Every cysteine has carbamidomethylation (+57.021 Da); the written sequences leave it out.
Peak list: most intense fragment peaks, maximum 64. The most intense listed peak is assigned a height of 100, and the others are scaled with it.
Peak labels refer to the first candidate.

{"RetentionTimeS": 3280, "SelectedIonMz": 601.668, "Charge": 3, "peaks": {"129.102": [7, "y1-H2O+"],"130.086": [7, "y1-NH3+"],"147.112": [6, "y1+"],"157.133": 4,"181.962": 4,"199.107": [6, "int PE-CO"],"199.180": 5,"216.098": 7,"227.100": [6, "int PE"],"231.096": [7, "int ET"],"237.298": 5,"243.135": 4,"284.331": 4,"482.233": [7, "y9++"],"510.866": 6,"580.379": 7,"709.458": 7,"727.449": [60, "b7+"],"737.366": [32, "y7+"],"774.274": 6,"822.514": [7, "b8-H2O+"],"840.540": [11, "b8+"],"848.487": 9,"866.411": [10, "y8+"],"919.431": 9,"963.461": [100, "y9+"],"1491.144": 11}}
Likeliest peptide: IGKFPIAIPETESVSSK 90%
Modifications: none
Chemical formula: C82H135N19O26

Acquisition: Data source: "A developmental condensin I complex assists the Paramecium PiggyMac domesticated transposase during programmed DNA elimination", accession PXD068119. The sample comes from Paramecium tetraurelia. The digest was prepared with trypsin. Acquisition instrument: timsTOF Pro 2.